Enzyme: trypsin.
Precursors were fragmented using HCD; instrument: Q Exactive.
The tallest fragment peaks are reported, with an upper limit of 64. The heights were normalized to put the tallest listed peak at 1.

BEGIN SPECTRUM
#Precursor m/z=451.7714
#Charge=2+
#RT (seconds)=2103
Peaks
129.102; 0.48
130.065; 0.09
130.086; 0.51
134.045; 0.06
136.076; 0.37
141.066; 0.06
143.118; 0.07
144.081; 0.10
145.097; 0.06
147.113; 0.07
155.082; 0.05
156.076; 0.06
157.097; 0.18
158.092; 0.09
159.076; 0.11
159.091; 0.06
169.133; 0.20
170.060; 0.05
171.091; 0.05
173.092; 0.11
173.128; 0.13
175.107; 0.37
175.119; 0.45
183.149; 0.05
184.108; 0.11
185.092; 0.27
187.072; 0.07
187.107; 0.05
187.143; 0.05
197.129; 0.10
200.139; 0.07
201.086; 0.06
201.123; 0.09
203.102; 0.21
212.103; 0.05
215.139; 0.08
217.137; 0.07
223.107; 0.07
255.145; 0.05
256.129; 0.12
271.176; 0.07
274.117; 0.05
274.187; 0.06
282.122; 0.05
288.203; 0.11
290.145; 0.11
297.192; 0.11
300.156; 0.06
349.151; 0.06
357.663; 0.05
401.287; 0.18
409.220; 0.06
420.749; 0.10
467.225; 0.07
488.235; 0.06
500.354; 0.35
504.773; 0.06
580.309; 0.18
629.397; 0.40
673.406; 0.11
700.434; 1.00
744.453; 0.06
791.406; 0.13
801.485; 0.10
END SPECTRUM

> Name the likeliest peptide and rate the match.
1. TTAQ(deam)VLIR [99%]

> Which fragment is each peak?
175.119 y1 | 288.203 y2 | 401.287 y3 | 500.354 y4 | 629.397 y5 | 700.434 y6 | 801.485 y7 | 203.102 b2 | 158.092 y1-NH3 | 271.176 y2-NH3 | 185.092 b2-H2O | 256.129 b3-H2O | 175.107 a2 | 145.097 internal TA-CO | 155.082 internal TA-H2O | 173.092 internal TA | 201.086 internal AQ(deam) | 300.156 internal AQ(deam)V

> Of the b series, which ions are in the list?
b2.

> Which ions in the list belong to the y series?
y1, y2, y3, y4, y5, y6 and y7.